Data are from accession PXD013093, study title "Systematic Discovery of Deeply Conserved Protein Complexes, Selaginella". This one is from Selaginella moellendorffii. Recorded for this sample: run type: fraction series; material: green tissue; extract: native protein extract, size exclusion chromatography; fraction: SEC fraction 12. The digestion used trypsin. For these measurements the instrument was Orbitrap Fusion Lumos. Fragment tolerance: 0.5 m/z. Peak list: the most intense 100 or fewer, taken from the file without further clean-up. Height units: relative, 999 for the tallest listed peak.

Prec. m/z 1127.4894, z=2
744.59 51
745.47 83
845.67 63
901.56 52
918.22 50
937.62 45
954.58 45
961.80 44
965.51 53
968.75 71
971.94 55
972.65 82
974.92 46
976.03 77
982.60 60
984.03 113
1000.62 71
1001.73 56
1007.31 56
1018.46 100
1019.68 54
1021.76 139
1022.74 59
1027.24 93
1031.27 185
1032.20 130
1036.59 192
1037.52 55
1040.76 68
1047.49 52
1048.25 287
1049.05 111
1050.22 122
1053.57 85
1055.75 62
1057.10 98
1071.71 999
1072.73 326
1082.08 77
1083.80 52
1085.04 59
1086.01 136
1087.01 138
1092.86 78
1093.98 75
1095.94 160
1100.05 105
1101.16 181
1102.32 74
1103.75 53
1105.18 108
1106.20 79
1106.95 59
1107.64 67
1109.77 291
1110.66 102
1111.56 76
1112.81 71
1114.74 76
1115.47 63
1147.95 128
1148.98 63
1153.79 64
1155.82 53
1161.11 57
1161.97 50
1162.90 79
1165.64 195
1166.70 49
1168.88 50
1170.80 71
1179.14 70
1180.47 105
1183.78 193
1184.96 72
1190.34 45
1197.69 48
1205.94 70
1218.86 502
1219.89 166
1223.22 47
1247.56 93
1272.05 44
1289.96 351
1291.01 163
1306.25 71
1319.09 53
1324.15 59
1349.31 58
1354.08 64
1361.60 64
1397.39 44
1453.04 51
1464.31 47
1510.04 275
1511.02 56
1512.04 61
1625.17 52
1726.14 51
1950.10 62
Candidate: M[+15.9949]M[+15.9949]FSTDGYAFPETYYLGTK [0.99]
PTMs: oxidation on M1 and oxidation on M2; Formula: C103H144N20O33S2; Explained intensity: 40%; Bonds covered: 10 of 18; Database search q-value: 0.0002; Source protein: GS catalytic domain-containing protein (SELMODRAFT_73896, D8QQS3); Protein positions: 327-345; Neutral mass: 2252.964 Da; Stretches of unproven order: M1-S4, T5-D6, Y14-L16, G17-K19
Assigned peaks: y9 (1071.71), y10 (1218.86), y11 (1289.96), y9 13C (1072.73), y13 (1510.04), b10-H2O (1165.64), b10 (1183.78), b9 (1036.59), y10 13C (1219.89), y11 13C (1291.01), b9-H2O (1018.46), b6 (745.47), b10 13C (1184.96), y7 (845.67), b16 (1950.10), b9 13C (1037.52), b8 (965.51), y12 (1453.04), y15 (1726.14), y6 (744.59), b10-H2O 13C (1166.70), y8 (974.92), a8 (937.62)